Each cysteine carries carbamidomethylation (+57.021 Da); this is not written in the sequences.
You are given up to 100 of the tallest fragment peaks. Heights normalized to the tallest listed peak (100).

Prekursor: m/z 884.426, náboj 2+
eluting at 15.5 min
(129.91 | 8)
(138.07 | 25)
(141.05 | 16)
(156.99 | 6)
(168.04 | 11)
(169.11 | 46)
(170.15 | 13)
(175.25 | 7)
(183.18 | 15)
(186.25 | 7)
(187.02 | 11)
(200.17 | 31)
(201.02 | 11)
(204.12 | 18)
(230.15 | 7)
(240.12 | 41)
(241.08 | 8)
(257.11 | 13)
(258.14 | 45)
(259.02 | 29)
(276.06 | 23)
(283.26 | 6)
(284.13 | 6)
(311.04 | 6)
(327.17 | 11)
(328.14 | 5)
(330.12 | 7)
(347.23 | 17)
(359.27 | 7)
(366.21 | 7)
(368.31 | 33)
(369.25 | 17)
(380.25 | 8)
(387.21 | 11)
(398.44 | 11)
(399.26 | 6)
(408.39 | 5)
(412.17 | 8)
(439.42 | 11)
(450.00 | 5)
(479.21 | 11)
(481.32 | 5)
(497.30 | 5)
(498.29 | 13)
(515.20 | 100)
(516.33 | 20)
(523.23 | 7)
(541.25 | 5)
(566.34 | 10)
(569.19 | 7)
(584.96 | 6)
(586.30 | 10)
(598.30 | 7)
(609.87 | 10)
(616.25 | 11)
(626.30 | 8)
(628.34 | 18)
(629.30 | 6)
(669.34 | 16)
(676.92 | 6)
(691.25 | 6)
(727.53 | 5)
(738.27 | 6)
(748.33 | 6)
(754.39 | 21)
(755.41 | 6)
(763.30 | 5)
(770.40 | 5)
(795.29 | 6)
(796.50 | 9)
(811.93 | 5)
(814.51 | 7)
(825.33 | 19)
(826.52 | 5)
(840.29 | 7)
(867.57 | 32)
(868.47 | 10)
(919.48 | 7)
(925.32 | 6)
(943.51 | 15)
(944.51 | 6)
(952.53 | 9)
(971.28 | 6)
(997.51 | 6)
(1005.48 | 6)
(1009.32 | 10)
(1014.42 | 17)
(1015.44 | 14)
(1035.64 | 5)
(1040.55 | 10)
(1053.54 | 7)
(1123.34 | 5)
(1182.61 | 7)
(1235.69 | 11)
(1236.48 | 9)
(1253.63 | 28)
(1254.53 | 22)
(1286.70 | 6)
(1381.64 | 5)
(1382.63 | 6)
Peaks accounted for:
y2 +QE 276.06
y3 +A 347.23
y5 +PA 515.20
y6 +A 586.30
y8 +PA 754.39
y9 +A 825.33
y14 1381.64
b3 +EAG 258.14
b4 +E 387.21
b8 814.51
b9 +E 943.51
b10 +A 1014.42
b12 +PA 1182.61
b13 +A 1253.63
y3-17 330.12
y5-18 497.30
y5-17 498.29
y6-17 569.19
b2-18 183.18
b3-18 240.12
b8-18 796.50
b9-18 925.32
b10-17 997.51
b13-18 1235.69
a3 230.15
a4 359.27
y5 M+1 516.33
y8 M+1 755.41
y9 M+1 826.52
b9 M+1 944.51
b10 M+1 1015.44
b13 M+1 1254.53
y14 M+1 1382.63
Peptide call: EAGEPTKTEAPAAPAAQE
Estimated probability: 99%
Other contenders: none close
Mods: none; Calculated monoisotopic mass: 1766.8323 Da; Explained intensity: 43%; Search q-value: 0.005; Protein: Brain abundant membrane attached signal protein 1 (BASP1, A0A8D0PSH7); Residues: 145-162; Measured neutral mass: 1766.837 Da; Peptide ends: one end was not made by the enzyme; Residues whose order the peaks leave open: E1-G3, P5-T8, P11-A12, P14-A15, Q17-E18

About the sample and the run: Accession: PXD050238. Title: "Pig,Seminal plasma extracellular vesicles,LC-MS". Species of origin: Sus scrofa domesticus. Recorded for this sample: strain: Yorkshire; material: seminal plasma extracellular vesicles; extract: ultracentrifugation-isolated vesicles, urea lysis, FASP trypsin digest. Proteins were digested with trypsin. Spectra were acquired by HCD fragmentation; the instrument was Orbitrap Fusion. Fragment masses are of low resolution, good to about 0.5 m/z.